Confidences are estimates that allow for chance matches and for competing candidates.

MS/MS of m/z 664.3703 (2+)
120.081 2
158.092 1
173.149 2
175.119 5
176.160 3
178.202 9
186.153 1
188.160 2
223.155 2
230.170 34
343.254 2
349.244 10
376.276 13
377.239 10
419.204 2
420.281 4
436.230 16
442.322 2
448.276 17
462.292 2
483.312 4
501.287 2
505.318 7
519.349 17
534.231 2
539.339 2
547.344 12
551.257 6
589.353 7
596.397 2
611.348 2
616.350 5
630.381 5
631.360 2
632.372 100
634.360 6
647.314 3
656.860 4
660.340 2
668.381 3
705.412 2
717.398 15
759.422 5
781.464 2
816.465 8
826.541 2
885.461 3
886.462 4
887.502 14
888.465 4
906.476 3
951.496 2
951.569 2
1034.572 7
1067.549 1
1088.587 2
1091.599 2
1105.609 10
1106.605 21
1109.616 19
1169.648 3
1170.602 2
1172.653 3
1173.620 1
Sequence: [+229.1629]-FAVM[+15.9949]EEK[+229.1629] (99%)
Theoretical neutral mass: 1326.7259 Da | Mass error: +0.1 ppm | Bond coverage: 6 of 6 | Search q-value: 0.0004 | Measured neutral mass: 1326.726 Da | Stretches of unproven order: none
Marked peaks:
| m/z | ion |
|---|---|
| 376.276 | y1 |
| 505.318 | y2 |
| 634.360 | y3 |
| 951.496 | y6 |
| 377.239 | b1 |
| 448.276 | b2 |
| 547.344 | b3 |
| 616.350 | y3-H2O |
| 717.398 | y4-CH4SO |
| 816.465 | y5-CH4SO |
| 887.502 | y6-CH4SO |
| 630.381 | b4-CH4SO |
| 759.422 | b5-CH4SO |
| 888.465 | b6-CH4SO |
| 349.244 | a1 |
| 420.281 | a2 |
| 519.349 | a3 |
| 632.372 | parent-CH4SO 2+ |
| 120.081 | immonium F |
| 230.170 | cleaved tag |

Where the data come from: Biological source: Mus musculus. Recorded for this sample: run type: fraction series; material: liver; genotype: Hlcs floxed; time: 24 h fasted; tmt mix: eGFP-injected control and iCre-injected Hlcs liver knockout; fraction: 3. enzyme=trypsin. Fragmentation by HCD; spectra measured on Orbitrap Fusion Lumos.